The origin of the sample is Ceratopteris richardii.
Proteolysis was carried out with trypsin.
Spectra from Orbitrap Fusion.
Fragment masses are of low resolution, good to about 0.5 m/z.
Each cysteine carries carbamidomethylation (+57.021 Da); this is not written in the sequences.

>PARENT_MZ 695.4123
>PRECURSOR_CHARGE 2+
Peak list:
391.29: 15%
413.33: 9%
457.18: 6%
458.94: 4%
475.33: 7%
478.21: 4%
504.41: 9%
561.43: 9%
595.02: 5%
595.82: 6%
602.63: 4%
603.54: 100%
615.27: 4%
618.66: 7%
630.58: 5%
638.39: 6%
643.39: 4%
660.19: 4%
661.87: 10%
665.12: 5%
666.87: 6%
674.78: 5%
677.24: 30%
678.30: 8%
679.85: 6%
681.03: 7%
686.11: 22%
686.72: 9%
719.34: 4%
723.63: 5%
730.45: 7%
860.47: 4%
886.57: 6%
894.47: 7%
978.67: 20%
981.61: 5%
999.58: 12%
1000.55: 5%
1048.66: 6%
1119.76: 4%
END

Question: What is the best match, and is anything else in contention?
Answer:
- LAPTLSFVGLPFK (prob. 0.99)

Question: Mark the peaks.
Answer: 391.29 y3 | 504.41 y4 | 561.43 y5 | 603.54 y11++ | 643.39 y6-NH3 | 686.72 precursor-H2O++ | 730.45 b7 | 886.57 b9 | 894.47 y8 | 981.61 b10-H2O | 999.58 b10 | 1000.55 b10 13C